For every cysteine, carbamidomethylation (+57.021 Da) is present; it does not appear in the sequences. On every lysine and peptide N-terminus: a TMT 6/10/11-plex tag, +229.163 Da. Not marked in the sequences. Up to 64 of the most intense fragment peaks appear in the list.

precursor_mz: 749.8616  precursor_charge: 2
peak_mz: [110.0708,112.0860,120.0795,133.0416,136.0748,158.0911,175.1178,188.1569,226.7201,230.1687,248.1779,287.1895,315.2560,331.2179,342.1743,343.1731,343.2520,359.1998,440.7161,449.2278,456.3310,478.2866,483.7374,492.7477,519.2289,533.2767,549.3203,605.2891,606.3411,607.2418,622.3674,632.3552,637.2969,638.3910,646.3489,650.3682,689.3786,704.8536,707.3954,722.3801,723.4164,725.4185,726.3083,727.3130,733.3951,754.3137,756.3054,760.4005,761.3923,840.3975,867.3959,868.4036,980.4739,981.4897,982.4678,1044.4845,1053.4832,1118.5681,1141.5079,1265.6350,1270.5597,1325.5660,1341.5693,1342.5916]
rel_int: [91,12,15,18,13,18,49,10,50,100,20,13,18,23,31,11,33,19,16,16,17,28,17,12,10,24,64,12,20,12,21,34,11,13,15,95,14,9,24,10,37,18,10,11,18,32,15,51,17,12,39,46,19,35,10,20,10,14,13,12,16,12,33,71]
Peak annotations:
m/z 175.12: y(1) +R
m/z 359.20: y(3) +PS
m/z 519.23: y(4) +C
m/z 287.19: b(1) +G
m/z 607.24: b(3) +CC
m/z 754.31: b(4) +F
m/z 867.40: b(5) +L
m/z 980.47: b(6) +L
m/z 158.09: y(1)-NH3
m/z 342.17: y(3)-NH3
m/z 726.31: a(4)
m/z 112.09: immonium R-NH3
m/z 120.08: immonium F
m/z 133.04: immonium C(cam)
m/z 230.17: tag ion
m/z 343.17: y(3)-NH3 isotope
Proposed peptide: GCCFLLCPSR
Conf.: 0.99
Mods: only the fixed ones
Monoisotopic mass: 1497.7094 Da
Precursor error: -0.5 ppm
Intensity explained: 25%
Cleavages seen: 7 of 9
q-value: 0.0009

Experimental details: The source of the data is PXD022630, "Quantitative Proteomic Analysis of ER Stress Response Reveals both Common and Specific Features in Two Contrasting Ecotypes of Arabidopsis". The sample analysed here came from Arabidopsis thaliana. The sample: material: whole seedlings. Peptides were generated by digestion with trypsin. Spectra were acquired by HCD fragmentation; the instrument was Q Exactive.